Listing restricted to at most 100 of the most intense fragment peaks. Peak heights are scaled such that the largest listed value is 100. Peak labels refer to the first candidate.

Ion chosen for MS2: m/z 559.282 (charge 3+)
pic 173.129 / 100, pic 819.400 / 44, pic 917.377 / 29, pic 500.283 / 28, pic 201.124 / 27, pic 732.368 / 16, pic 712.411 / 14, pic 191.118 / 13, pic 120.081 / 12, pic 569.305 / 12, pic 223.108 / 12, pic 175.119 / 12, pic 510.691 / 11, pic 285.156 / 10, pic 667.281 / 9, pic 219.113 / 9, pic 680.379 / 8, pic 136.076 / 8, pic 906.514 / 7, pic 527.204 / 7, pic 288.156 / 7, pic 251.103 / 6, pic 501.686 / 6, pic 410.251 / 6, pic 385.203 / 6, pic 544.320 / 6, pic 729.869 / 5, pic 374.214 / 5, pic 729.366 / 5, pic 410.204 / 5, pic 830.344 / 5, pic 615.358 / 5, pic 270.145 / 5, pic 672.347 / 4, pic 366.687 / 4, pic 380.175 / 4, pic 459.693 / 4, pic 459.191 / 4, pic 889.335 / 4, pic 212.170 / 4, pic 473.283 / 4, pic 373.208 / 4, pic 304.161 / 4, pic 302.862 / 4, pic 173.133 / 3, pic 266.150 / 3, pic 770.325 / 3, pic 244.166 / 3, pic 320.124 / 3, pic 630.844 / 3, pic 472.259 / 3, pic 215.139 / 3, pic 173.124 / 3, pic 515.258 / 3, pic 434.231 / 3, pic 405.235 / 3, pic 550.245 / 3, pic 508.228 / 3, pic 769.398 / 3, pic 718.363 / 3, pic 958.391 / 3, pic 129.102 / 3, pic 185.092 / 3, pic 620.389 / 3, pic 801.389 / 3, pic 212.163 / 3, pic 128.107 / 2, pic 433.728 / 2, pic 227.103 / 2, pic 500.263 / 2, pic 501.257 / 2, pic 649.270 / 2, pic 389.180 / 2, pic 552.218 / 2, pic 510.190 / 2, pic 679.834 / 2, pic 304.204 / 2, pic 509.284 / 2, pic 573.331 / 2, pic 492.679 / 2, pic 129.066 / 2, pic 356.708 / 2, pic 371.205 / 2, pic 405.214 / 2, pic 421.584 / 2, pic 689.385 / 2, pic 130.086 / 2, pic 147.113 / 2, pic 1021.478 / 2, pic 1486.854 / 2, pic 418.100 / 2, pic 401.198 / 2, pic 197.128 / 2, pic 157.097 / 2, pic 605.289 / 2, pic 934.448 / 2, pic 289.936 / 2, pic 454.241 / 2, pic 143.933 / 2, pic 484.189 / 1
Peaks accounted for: 120.081 = imm. F | 175.119 = y1 | 191.118 = a2 | 219.113 = b2 | 266.150 = internal PPA | 356.708 = y7^2 | 371.205 = internal VDR | 374.214 = y3 | 385.203 = b7-H3PO4^2 | 405.235 = y8^2 | 433.728 = b8-H3PO4^2 | 473.283 = y4 | 544.320 = y5 | 552.218 = internal VDRT(ph) | 573.331 = y11-H3PO4^2 | 615.358 = y6 | 630.844 = y12-H3PO4^2 | 672.347 = b6-H3PO4 | 679.834 = y12^2 | 680.379 = y13-H3PO4^2 | 712.411 = y7 | 729.366 = y13^2 | 729.869 = y13^2 isotope | 769.398 = b7-H3PO4 | 770.325 = b6 | 906.514 = y9
Matches:
1) AFVDRT(ph)PPPAAVAQR	confident
Modified residues: phosphorylation on T6 | Elemental formula: C71H115N22O23P | Bond coverage: 10 of 14 | Source protein: Tight junction-associated protein 1 (TJAP1, Q5JTD0) | Species: Homo sapiens | Measured neutral mass: 1674.824 Da

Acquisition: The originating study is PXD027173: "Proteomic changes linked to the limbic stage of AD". Sample from Homo sapiens. Recorded for this sample: material: brain tissue, entorhinal cortex; clinical group: Alzheimer's disease (Braak stage III-IV); extract: Fe(III)-IMAC phosphopeptide enrichment. Proteins were subjected to digestion with trypsin. Acquisition: HCD on Q Exactive HF.